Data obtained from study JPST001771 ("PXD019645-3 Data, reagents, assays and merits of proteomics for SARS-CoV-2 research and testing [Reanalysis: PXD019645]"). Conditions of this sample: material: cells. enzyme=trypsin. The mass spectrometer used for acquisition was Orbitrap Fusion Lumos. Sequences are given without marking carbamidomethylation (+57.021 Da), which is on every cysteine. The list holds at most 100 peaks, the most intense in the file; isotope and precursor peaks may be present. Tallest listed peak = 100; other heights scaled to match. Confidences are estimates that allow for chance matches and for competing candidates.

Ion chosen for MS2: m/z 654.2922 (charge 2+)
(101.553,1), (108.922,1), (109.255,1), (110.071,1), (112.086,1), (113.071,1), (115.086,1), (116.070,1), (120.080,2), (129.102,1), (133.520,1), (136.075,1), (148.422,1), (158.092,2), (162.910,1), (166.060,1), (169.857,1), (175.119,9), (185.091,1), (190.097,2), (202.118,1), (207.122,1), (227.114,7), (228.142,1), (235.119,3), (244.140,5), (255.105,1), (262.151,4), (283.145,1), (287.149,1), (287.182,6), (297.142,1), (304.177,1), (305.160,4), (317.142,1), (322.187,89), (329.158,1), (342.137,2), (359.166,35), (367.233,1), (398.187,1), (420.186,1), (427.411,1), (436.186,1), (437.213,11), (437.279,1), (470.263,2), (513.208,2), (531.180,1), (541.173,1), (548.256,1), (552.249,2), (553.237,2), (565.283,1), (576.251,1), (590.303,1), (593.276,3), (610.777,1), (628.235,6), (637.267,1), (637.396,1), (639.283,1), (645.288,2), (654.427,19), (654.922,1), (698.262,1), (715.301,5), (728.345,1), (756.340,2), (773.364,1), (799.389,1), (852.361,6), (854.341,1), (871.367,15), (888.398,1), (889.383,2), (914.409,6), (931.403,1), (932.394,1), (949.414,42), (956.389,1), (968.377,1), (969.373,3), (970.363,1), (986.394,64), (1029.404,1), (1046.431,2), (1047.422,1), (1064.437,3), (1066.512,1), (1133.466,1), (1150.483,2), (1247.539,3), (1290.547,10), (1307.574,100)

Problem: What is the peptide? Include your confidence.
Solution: SRDPHYDDFR (confident)

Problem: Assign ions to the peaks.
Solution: H immonium at 110.071; R-NH3 immonium at 112.086; F immonium at 120.080; Y immonium at 136.075; y1-NH3 at 158.092; y1 at 175.119; int PH-CO at 207.122; b2-NH3 at 227.114; int PH at 235.119; b2 at 244.140; b5^2 at 297.142; y2-H2O at 304.177; y2-NH3 at 305.160; y2 at 322.187; b3-NH3 at 342.137; b3 at 359.166; y3-NH3 at 420.186; b7^2 at 436.186; y3 at 437.213; int DPHY at 513.208; int HYDD at 531.180; a5 at 565.283; b5-NH3 at 576.251; b5 at 593.276; y9^2 at 610.777; int PHYDD at 628.235; precursor-H2O^2 at 645.288; y5 at 715.301; a6 at 728.345; b6 at 756.340; y6 at 852.361; b7-NH3 at 854.341; b7 at 871.367; y7-H2O at 931.403; y7-NH3 at 932.394; y7 at 949.414; b8-H2O at 968.377; b8-NH3 at 969.373; b8 at 986.394; y8-H2O at 1046.431; y8 at 1064.437; b9 at 1133.466; precursor at 1307.574